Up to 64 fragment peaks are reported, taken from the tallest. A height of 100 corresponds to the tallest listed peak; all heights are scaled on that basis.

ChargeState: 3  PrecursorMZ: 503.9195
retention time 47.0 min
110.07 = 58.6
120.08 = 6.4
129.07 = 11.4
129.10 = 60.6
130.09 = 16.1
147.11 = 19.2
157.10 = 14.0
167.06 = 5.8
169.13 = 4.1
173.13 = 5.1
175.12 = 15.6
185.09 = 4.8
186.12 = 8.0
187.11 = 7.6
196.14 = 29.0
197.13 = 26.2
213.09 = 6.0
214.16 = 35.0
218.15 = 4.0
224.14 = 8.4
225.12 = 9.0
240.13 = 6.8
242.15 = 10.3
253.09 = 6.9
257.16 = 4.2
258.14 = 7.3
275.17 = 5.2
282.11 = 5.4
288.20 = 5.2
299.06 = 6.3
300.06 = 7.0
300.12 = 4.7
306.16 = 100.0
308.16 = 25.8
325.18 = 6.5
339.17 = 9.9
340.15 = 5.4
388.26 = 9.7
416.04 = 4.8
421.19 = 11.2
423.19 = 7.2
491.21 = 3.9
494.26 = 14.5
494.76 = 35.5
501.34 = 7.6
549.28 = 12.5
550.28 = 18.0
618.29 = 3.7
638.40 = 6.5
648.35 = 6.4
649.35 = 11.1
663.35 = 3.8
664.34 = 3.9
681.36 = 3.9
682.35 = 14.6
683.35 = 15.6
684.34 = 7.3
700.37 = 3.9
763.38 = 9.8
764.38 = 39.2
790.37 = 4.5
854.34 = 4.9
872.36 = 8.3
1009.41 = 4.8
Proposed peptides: {"SPDHGYSQHILQK": "high"}
Elemental formula: C66H100N20O21 | Precursor error: -0.3 ppm | Explained intensity: 29% | Bonds covered: 7 of 12 | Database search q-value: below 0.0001 | Residues the ladder does not order: S1-P2, H4-Q8
Annotation: H immonium 110.07; y1-18 129.10; y1-17 130.09; y1 147.11; a2 157.10; b2 185.09; y2-18 257.16; y2-17 258.14; y2 275.17; b3-18 282.11; b3 300.12; y3 388.26; y4 501.34; b11^2 618.29; y5 638.40; b8-18 854.34; b8 872.36; b9 1009.41
Apparently also in the isolation window: QIDVKDMR, 2+, precursor 502.76. Ions: y1 175.12; b2 242.15; y2 306.16; y3 421.19; y4 549.28; y5 648.35; y6 763.38

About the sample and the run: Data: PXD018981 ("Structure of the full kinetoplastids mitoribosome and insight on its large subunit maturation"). Species listed for the study: Leishmania tarentolae and Trypanosoma cruzi cruzi. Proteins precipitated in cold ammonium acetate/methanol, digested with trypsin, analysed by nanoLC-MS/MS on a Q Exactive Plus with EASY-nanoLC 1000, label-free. Digestion of the proteins employed trypsin. Tandem mass spectra were obtained by HCD.